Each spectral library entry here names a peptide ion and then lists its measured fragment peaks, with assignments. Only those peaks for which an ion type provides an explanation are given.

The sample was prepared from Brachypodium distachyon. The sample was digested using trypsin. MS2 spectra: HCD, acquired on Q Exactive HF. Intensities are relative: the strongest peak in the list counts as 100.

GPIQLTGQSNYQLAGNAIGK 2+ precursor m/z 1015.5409
```
127.087,38% (a2)
129.102,50% (y1-H2O)
130.087,13% (y1-NH3)
136.076,11% (imm Y)
147.113,25% (y1)
155.081,96% (b2)
183.149,42% (internal-PI-CO)
186.124,14% (y2-H2O)
204.134,100% (y2)
211.145,9% (internal-PI)
214.155,14% (internal-IQ-CO)
216.098,13% (internal-QS)
240.170,50% (a3)
242.150,36% (internal-IQ)
243.110,14% (internal-AGN)
250.155,16% (b3-H2O)
268.165,59% (b3)
287.136,12% (internal-TGQ)
314.147,11% (internal-AGNA)
317.218,48% (y3)
325.189,11% (internal-QLT-H2O)
339.203,40% (internal-PIQ)
343.200,13% (internal-QLT)
368.232,12% (a4)
379.199,21% (b4-NH3)
388.255,36% (y4)
396.225,69% (b4)
481.313,22% (a5)
492.283,18% (b5-NH3)
502.298,20% (y5)
509.309,31% (b5)
559.319,86% (y6)
582.363,9% (a6)
592.345,15% (b6-H2O)
610.359,27% (b6)
630.358,82% (y7)
743.443,43% (y8)
854.481,14% (y9-NH3)
871.500,25% (y9)
882.463,10% (b9)
1007.022,11% (precursor-NH3++)
1034.563,24% (y10)
1148.603,20% (y11)
1235.638,46% (y12)
1363.694,16% (y13)
1403.690,12% (y14-NH3)
1420.719,71% (y14)
1521.768,79% (y15)
1634.848,32% (y16)
```
Reliability: confident

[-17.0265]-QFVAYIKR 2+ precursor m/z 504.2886
```
120.081,83% (imm F)
136.076,29% (imm Y)
143.118,16% (internal-VA-CO)
171.113,14% (internal-VA)
175.119,64% (y1)
207.112,13% (internal-AY-CO)
231.113,32% (a2)
235.107,8% (internal-AY)
242.186,5% (internal-IK)
259.107,10% (b2)
286.188,6% (y2-NH3)
290.184,4% (y4++)
303.213,38% (y2)
325.703,16% (y5++)
330.179,26% (a3)
358.176,86% (b3)
375.233,5% (y6++)
416.298,69% (y3)
429.212,41% (b4)
579.361,89% (y4)
633.366,5% (y5-NH3)
650.399,100% (y5)
749.465,17% (y6)
```
Reliability: confident

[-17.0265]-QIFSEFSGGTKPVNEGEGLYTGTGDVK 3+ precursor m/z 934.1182
```
120.081,100% (imm F)
129.102,96% (y1-H2O)
130.086,15% (y1-NH3)
136.076,25% (imm Y)
147.113,33% (y1)
187.071,9% (internal-EG)
197.128,13% (a2)
199.071,72% (internal-SE-H2O)
207.113,19% (b2-H2O)
217.081,20% (internal-SE)
217.098,19% (internal-FS-H2O)
235.108,12% (internal-FS)
244.092,14% (internal-NE)
246.181,43% (y2)
344.197,9% (a3)
346.140,16% (internal-FSE-H2O)
364.150,23% (internal-FSE)
372.192,44% (b3)
418.228,13% (y4)
431.229,9% (a4)
441.212,43% (b4-H2O)
459.220,22% (b4)
519.277,8% (y5)
570.255,49% (b5-H2O)
576.300,41% (y6)
588.265,20% (b5)
677.346,49% (y7)
735.333,9% (b6)
840.409,76% (y8)
924.461,10% (y18-NH3++)
953.483,12% (y9)
989.989,11% (y20++)
1010.513,51% (y10)
1033.504,24% (y21++)
1107.031,14% (y22++)
1107.528,22% (y22++ iso1)
1139.567,8% (y11)
1196.587,22% (y12)
1439.657,10% (y14)
1635.779,26% (y16)
```
Reliability: confident

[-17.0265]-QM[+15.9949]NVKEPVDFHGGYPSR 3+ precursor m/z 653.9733
```
110.072,51% (imm H)
112.087,6% (imm R-NH3)
120.081,23% (imm F)
136.076,8% (imm Y)
158.093,10% (y1-NH3)
175.119,50% (y1)
252.108,6% (internal-HGG)
309.121,7% (b3-CH4SO)
359.205,9% (y3)
373.121,19% (b3)
387.188,27% (y7++)
444.193,10% (a4)
460.719,14% (y8++)
472.183,7% (b4)
579.290,12% (y5)
616.298,21% (y11++)
632.639,9% (precursor-CH4SO+++)
636.299,100% (y6)
665.328,10% (b6-CH4SO)
671.813,10% (y12-H2O++)
729.326,11% (b6)
773.368,9% (y7)
920.434,6% (y8)
1040.466,6% (b9)
```
Reliability: confident